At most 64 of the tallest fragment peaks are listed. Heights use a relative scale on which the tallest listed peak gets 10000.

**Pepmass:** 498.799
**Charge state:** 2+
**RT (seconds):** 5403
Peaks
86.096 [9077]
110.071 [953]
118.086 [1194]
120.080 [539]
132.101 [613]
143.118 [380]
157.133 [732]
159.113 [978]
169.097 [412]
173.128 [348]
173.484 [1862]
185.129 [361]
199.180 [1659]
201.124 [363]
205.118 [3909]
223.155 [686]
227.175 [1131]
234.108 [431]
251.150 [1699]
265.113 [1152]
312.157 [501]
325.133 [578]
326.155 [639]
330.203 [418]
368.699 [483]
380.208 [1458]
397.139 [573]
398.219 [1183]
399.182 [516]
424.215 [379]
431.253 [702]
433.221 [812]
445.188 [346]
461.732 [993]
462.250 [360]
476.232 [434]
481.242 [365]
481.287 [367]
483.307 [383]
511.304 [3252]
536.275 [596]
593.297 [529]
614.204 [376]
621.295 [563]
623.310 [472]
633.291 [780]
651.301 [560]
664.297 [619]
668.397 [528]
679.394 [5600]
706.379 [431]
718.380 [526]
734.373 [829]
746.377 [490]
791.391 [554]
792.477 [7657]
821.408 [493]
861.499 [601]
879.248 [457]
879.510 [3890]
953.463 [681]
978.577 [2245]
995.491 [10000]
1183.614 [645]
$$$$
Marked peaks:
* 86.096 = immonium L/I
* 792.477 = b7+
* 679.394 = b6+
* 205.118 = y2+
* 879.510 = b8+
* 511.304 = b4+
* 251.150 = b2+
* 380.208 = b3-H2O+
* 118.086 = y1+
* 398.219 = b3+
* 110.071 = immonium H
* 157.133 = AL-CO internal
* 431.253 = b8-H2O++
* 223.155 = a2+
* 861.499 = b8-H2O+
* 120.080 = immonium F
* 169.097 = PA internal
* 483.307 = a4+
* 201.124 = LS internal
* 185.129 = AL internal
* 173.128 = LS-CO internal
Leading candidate: HLFIPALSV
Posterior probability: 0.99
Runners-up: none close
Calculated monoisotopic mass: 995.5804 Da; Explained intensity: 54%; Backbone bonds with an ion: 6 of 8; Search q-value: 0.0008; Measured neutral mass: 995.583 Da

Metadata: The biological material was derived from Homo sapiens. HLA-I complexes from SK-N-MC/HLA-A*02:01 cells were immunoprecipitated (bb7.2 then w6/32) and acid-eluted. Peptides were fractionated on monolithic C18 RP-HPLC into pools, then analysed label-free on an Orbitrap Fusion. Experimental condition: run type: fraction series; strain: SK-N-MC expressing HLA-A*02:01; material: cells; health: Ewing sarcoma; treatment: untreated; extract: HLA class I peptides (bb7.2 immunoprecipitation); fraction: 6. Enzyme: none (no digestion step). Acquisition instrument: Orbitrap Fusion.